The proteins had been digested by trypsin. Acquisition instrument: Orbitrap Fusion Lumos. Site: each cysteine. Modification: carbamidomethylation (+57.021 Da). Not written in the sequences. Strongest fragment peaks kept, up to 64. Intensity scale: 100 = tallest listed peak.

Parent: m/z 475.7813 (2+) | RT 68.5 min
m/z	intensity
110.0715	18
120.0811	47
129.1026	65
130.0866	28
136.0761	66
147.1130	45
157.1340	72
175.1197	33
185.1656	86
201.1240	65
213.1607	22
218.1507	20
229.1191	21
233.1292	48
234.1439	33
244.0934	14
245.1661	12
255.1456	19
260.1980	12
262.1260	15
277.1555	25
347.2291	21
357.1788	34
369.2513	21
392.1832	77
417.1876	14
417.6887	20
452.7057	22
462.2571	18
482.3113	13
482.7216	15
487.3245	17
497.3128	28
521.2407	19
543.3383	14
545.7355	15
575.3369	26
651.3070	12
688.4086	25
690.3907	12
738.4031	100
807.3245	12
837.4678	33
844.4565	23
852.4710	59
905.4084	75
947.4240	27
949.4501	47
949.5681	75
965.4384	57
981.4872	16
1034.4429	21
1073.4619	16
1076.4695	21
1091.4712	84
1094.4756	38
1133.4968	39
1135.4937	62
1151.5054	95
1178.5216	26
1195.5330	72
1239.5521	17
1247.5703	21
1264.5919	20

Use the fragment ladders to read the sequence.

The precursor appears at m/z 475.7813 with charge 2+; its neutral mass is 949.548 Da.

The y series is read from the C-terminus and starts from water plus a proton (19.018):
y1 147.1130: +128.0952 = K
y2 234.1439: +87.0309 = S
y3 347.2291: +113.0852 = L/I
y4 462.2571: +115.0280 = D
y5 575.3369: +113.0798 = L/I
y6 738.4031: +163.0662 = Y
y7 837.4678: +99.0647 = V
What is left from the last y ion to MH+: 113.09 = L/I

Peptide matched to the spectrum: IVYLDISK, computed mass 949.548 Da. Telling L from I takes more than these masses.

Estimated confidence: confident
Fragment matches: 129.1026 is y1-H2O | 130.0866 is y1-NH3 | 136.0761 is Y immonium | 147.1130 is y1 | 185.1656 is a2 | 213.1607 is b2 | 234.1439 is y2 | 347.2291 is y3 | 392.1832 is int YLD | 462.2571 is y4 | 575.3369 is y5 | 738.4031 is y6 | 837.4678 is y7